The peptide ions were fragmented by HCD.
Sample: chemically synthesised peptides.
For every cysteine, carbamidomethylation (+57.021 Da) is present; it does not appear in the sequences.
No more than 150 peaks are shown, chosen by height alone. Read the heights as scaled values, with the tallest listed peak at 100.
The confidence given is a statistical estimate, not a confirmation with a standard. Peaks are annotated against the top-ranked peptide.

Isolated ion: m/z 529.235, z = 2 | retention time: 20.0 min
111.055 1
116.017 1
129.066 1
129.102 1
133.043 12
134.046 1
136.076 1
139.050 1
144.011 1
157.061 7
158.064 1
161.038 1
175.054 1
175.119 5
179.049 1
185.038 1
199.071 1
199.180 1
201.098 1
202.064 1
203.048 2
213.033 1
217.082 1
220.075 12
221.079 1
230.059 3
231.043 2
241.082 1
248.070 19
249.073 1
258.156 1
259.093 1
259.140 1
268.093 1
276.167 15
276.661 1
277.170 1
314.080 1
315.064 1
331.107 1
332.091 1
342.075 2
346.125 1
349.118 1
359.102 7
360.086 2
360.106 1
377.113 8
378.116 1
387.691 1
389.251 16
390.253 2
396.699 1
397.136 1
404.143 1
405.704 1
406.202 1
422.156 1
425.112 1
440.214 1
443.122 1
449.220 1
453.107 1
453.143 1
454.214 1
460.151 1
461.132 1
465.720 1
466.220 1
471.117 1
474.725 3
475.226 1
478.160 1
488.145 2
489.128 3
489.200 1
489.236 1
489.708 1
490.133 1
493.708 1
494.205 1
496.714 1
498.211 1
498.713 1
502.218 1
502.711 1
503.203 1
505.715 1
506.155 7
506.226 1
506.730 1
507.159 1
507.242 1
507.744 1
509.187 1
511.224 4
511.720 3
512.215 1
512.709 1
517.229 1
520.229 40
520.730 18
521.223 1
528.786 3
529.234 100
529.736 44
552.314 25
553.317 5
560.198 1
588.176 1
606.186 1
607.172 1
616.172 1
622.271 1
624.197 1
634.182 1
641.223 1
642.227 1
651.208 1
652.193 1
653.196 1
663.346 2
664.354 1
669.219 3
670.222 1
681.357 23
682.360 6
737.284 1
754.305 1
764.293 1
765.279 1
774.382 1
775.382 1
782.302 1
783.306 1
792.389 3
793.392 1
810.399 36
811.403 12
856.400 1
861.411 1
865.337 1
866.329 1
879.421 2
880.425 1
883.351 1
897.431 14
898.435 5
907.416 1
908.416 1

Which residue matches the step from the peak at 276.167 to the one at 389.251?
The residue matching the gap of 113.084 is leucine or isoleucine (L/I), residue mass 113.084.

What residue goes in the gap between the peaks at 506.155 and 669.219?
The distance between the peaks is 163.064, which fits the residue mass of tyrosine (Y), 163.063.

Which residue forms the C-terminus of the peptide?
Arginine, i.e. R.

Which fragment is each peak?
y1 = 175.119 | y2 = 276.167 | y3 = 389.251 | y4 = 552.314 | y4^2 = 276.661 | y5 = 681.357 | y6 = 810.399 | y6^2 = 405.704 | y7 = 897.431 | y7^2 = 449.220 | b2 = 248.070 | b3 = 377.113 | b4 = 506.155 | b5 = 669.219 | b6 = 782.302 | b7 = 883.351 | y2-H2O = 258.156 | y2-NH3 = 259.140 | y5-H2O = 663.346 | y6-H2O = 792.389 | y6-H2O^2 = 396.699 | y7-H2O = 879.421 | y7-H2O^2 = 440.214 | b2-H2O = 230.059 | b3-H2O = 359.102 | b4-H2O = 488.145 | b5-H2O = 651.208 | b6-H2O = 764.293 | b7-H2O = 865.337 | a1 = 133.043 | a2 = 220.075 | a3 = 349.118 | a4 = 478.160 | a5 = 641.223 | a6 = 754.305 | p-H2O^2 = 520.229 | p^2 = 529.234 | internal SE-H2O = 199.071 | internal SE = 217.082 | internal EE-H2O = 241.082 | internal EE = 259.093 | internal SEE = 346.125 | internal EEY-H2O = 404.143 | internal EEY = 422.156 | internal EYIT = 507.242 | internal SEEY = 509.187 | immonium Y = 136.076 | a1 M+1 = 134.046 | a2 M+1 = 221.079 | b2 M+1 = 249.073 | y2 M+1 = 277.170 | b3-H2O M+1 = 360.106 | b3 M+1 = 378.116 | y3 M+1 = 390.253 | y6^2 M+1 = 406.202 | b4 M+1 = 507.159 | p-H2O^2 M+1 = 520.730 | p^2 M+1 = 529.736 | y4 M+1 = 553.317 | a5 M+1 = 642.227 | y5-H2O M+1 = 664.354 | b5 M+1 = 670.222 | y5 M+1 = 682.360 | b6 M+1 = 783.306 | y6-H2O M+1 = 793.392 | y6 M+1 = 811.403 | y7-H2O M+1 = 880.425 | y7 M+1 = 898.435

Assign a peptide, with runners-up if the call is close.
{"CSEEYITR": "99%"}

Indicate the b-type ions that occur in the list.
b2, b3, b4, b5, b6 and b7.

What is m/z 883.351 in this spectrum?
m/z 883.351 is labelled b7, which refers to the first 7 residues (CSEEYIT), charge 1+.

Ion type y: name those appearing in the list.
y1, y2, y3, y4, y5, y6 and y7.